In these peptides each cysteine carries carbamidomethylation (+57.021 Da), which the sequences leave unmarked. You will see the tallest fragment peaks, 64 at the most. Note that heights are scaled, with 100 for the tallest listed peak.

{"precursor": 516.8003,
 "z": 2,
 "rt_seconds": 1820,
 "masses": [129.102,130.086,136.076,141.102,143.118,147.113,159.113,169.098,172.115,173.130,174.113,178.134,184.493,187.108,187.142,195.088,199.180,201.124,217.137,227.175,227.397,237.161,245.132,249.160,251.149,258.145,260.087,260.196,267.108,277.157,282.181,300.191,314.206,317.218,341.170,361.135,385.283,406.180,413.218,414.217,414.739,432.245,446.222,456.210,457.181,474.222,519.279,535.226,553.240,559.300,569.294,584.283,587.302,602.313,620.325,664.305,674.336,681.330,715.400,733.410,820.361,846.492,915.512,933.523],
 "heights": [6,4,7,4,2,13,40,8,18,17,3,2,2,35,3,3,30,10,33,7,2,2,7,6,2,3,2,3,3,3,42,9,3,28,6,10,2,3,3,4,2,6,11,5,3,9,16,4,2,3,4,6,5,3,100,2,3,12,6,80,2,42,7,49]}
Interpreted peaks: 147.11 y1 | 260.20 y2 | 317.22 y3 | 432.25 y4 | 519.28 y5 | 620.33 y6 | 733.41 y7 | 846.49 y8 | 933.52 y9 | 187.11 b2 | 300.19 b3 | 129.10 y1-H2O | 130.09 y1-NH3 | 602.31 y6-H2O | 715.40 y7-H2O | 915.51 y9-H2O | 169.10 b2-H2O | 282.18 b3-H2O | 159.11 a2 | 173.13 SL-CO internal | 199.18 LI-CO internal | 201.12 SL internal | 227.18 LI internal | 260.09 SDG internal | 314.21 SLI internal | 361.14 TSDG internal
Suggested sequence: VSLITSDGIK
How sure: 99%
Modified residues: none | Elemental formula: C45H81N11O16 | Mass error: -0.2 ppm | Cleavages seen: 9 of 9 | Protein: Multidrug efflux pump subunit AcrA (acrA, P0AE07) | Position in protein: 244-253 | Organism: Escherichia coli | Measured neutral mass: 1031.586 Da | Residues whose order the peaks leave open: none

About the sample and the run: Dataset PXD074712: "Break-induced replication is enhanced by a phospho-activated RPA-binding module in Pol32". Species in the dataset: Escherichia coli and Saccharomyces cerevisiae. Peptides were generated by digestion with trypsin. MS2 spectra: HCD, acquired on Orbitrap Exploris 480.